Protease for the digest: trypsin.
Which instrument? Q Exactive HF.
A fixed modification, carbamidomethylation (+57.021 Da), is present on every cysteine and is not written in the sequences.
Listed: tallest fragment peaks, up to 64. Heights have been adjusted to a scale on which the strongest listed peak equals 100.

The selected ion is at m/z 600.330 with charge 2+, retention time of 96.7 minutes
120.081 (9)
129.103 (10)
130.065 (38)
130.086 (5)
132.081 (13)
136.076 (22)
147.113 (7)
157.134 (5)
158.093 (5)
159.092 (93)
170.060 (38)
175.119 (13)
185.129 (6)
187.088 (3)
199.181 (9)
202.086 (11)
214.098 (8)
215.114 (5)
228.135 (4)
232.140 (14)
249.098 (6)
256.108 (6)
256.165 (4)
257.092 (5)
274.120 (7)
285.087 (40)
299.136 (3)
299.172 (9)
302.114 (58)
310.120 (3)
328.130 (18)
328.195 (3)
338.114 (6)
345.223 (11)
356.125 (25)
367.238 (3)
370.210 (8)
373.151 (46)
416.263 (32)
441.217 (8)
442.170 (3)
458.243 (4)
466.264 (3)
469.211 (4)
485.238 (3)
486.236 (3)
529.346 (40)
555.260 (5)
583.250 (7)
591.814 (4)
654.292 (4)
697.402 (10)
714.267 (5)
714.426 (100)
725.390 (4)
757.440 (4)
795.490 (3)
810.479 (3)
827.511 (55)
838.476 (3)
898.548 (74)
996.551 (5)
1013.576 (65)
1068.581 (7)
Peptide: WDALNALAIGR
Posterior probability: 99%
Modifications: none; Explained intensity: 67%; Bonds covered: 9 of 10; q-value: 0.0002; Precursor neutral mass: 1198.645 Da
Fragment matches: int. AL-CO = 157.134; y1-NH3 = 158.093; imm W = 159.092; y1 = 175.119; int. AL = 185.129; y2-NH3 = 215.114; int. LN = 228.135; y2 = 232.140; int. ALA = 256.165; a2 = 274.120; int. ALN = 299.172; b2 = 302.114; y3-NH3 = 328.195; y3 = 345.223; int. ALNA = 370.210; b3 = 373.151; y4 = 416.263; a4 = 458.243; b4 = 486.236; y5 = 529.346; b5-NH3 = 583.250; precursor-NH3++ = 591.814; b6-NH3 = 654.292; y7-NH3 = 697.402; y7 = 714.426; y8-NH3 = 810.479; y8 = 827.511; y9 = 898.548; y10-NH3 = 996.551; y10 = 1013.576